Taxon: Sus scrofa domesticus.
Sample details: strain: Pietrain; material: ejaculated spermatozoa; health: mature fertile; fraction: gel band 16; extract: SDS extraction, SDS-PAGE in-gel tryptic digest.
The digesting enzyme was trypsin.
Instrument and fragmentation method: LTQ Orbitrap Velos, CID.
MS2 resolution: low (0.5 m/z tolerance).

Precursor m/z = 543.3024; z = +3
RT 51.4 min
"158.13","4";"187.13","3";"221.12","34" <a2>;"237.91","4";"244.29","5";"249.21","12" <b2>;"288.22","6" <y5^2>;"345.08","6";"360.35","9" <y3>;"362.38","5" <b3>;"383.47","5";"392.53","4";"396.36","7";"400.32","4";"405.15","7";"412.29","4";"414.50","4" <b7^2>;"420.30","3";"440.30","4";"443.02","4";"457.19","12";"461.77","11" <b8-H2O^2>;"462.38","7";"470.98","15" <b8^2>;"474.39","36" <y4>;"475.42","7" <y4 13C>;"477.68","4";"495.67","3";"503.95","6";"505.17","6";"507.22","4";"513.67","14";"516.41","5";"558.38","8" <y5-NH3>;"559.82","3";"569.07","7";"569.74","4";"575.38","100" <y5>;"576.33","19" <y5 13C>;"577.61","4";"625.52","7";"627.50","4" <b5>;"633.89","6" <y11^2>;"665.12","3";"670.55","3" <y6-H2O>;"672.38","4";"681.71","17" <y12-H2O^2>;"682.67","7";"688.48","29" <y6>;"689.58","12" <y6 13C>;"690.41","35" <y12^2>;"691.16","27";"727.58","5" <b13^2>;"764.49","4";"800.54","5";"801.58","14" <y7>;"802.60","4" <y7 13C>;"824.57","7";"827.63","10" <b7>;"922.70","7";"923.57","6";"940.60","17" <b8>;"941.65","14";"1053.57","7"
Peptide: TFLQHVTLITNQGR
Posterior probability: 99%
Formula: C72H118N22O21
Share of listed intensity explained: 63%
Cleavages seen: 9 of 13